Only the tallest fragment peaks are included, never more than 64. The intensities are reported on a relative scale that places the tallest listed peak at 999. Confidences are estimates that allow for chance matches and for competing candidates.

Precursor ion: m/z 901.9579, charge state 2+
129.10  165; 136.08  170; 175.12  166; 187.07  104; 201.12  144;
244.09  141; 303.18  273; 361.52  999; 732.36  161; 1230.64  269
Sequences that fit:
1. DAGVETSALNISNLDQR (90%)
Modified residues: none
Elemental formula: C73H123N23O30
Monoisotopic mass: 1801.8806 Da
Precursor error: +11.4 ppm
Matched intensity: 49%
Cleavages seen: 6 of 16
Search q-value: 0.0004
Protein: Fimbrin (fimA, P54680)
Organism: Dictyostelium discoideum
Measured neutral mass: 1801.901 Da
Residues whose order the peaks leave open: D1-A2, V4-T6, S7-I11, S12-D15
Peak annotations:
ion	m/z
y1	175.12
b2	187.07
int(IS)	201.12
b3	244.09
y2	303.18
y6	732.36
y11	1230.64

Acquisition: organism=Dictyostelium discoideum. Proteins were digested with trypsin. Data were collected with HCD fragmentation on Q Exactive.